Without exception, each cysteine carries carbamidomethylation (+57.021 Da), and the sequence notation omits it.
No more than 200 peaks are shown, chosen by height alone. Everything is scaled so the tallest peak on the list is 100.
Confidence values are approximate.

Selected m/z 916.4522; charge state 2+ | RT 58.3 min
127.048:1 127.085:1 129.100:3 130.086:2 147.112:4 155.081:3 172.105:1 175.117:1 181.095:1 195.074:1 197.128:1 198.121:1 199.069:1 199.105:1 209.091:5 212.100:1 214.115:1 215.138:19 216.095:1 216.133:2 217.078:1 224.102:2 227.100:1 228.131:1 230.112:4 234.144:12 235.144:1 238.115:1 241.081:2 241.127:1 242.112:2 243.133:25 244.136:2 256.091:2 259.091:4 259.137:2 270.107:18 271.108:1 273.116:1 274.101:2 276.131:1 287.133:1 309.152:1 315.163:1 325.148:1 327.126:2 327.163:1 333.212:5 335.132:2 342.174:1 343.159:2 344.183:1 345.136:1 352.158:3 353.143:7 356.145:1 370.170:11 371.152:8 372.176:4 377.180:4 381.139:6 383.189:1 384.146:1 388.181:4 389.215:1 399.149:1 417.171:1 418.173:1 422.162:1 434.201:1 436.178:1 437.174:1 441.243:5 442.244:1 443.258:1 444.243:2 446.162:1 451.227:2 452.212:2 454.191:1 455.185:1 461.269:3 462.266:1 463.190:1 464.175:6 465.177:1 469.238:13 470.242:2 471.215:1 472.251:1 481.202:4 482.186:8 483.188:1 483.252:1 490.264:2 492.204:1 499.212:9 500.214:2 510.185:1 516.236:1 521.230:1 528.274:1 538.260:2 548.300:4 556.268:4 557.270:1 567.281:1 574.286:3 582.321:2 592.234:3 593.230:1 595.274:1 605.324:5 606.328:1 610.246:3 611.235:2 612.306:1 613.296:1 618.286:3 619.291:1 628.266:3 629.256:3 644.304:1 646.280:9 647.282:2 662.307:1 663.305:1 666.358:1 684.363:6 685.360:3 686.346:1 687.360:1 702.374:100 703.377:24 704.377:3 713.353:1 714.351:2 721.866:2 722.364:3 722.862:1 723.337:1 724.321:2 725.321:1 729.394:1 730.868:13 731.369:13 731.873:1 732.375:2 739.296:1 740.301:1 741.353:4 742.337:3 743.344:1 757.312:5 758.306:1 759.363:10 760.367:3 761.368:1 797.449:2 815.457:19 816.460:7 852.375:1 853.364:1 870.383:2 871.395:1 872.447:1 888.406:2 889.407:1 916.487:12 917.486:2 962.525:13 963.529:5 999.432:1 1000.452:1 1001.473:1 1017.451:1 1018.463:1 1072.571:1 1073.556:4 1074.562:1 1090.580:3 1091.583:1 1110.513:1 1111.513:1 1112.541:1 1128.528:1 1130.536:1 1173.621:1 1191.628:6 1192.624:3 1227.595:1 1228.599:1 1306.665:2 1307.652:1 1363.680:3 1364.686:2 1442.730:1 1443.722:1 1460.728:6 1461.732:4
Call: IEEPGDTQFLPGSQVSK (prob. 0.99)
Calculated monoisotopic mass: 1830.9000 Da; Backbone bonds with an ion: 15 of 16; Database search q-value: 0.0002; Protein: DNA-directed RNA polymerase subunit beta' (rpoC, A0A0K2G9J9); Organism: Nitrospira moscoviensis; Measured neutral mass: 1830.890 Da
Ions assigned: 147.112 [y1]; 234.144 [y2]; 333.212 [y3]; 461.269 [y4]; 548.300 [y5]; 605.324 [y6]; 702.374 [y7]; 815.457 [y8]; 962.525 [y9]; 1090.580 [y10]; 1191.628 [y11]; 1306.665 [y12]; 1363.680 [y13]; 1460.728 [y14]; 730.868 [y14^2+]; 243.133 [b2]; 372.176 [b3]; 870.383 [b8]; 1017.451 [b9]; 1130.536 [b10]; 1227.595 [b11]; 129.100 [y1-H2O]; 130.086 [y1-NH3]; 216.133 [y2-H2O]; 443.258 [y4-H2O]; 444.243 [y4-NH3]; 684.363 [y7-H2O]; 797.449 [y8-H2O]; 1072.571 [y10-H2O]; 1073.556 [y10-NH3]; 1173.621 [y11-H2O]; 1442.730 [y14-H2O]; 721.866 [y14-H2O^2+]; 722.364 [y14-NH3^2+]; 724.321 [b7-H2O]; 852.375 [b8-H2O]; 853.364 [b8-NH3]; 999.432 [b9-H2O]; 215.138 [a2]; 344.183 [a3]; 127.085 [int PG-CO]; 155.081 [int PG]; 199.105 [int EP-CO]; 209.091 [int EP-H2O]; 212.100 [int TQ-H2O]; 216.095 [int SQ]; 224.102 [int PGS-H2O]; 227.100 [int EP]; 228.131 [int QV]; 230.112 [int TQ]; 241.081 [int EE-H2O]; 242.112 [int PGS]; 256.091 [int GDT-H2O]; 259.091 [int EE]; 270.107 [int PGD]; 273.116 [int GSQ]; 274.101 [int GDT]; 276.131 [int QF]; 315.163 [int SQV]; 327.126 [int DTQ-H2O]; 345.136 [int DTQ]; 356.145 [int EEP]; 370.170 [int PGSQ]; 371.152 [int PGDT]; 377.180 [int TQF]; 389.215 [int QFL]; 399.149 [int EPGD]; 469.238 [int PGSQV]; 490.264 [int TQFL]; 492.204 [int DTQF]; 499.212 [int PGDTQ]; 556.268 [int PGSQVS]; 646.280 [int PGDTQF]; 244.136 [b2 M+1]; 271.108 [int PGD M+1]; 470.242 [int PGSQV M+1]; 500.214 [int PGDTQ M+1]; 557.270 [int PGSQVS M+1]; 606.328 [y6 M+1]; 647.282 [int PGDTQF M+1]; 685.360 [y7-H2O M+1]; 703.377 [y7 M+1]; 704.377 [y7 M+2]; 722.862 [y14-NH3^2+ M+1]; 725.321 [b7-H2O M+1]; 731.369 [y14^2+ M+1]; 731.873 [y14^2+ M+2]; 732.375 [y14^2+ M+3]; 816.460 [y8 M+1]; 963.529 [y9 M+1]; 1018.463 [b9 M+1]; 1074.562 [y10-NH3 M+1]; 1091.583 [y10 M+1]; 1192.624 [y11 M+1]; 1228.599 [b11 M+1]; 1364.686 [y13 M+1]; 1443.722 [y14-H2O M+1]; 1461.732 [y14 M+1]

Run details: Biological source: Nitrospira moscoviensis. Recorded for this sample: run type: fraction series; strain: M-1; genome: NZ_CP011801.1; material: cells; medium: NOB mineral salts medium with nitrite; setting: membrane bioreactor, steady state; extract: soluble protein fraction, high pH reversed-phase fractionated; fraction: high pH fraction 3. enzyme=trypsin. The instrument was Q Exactive.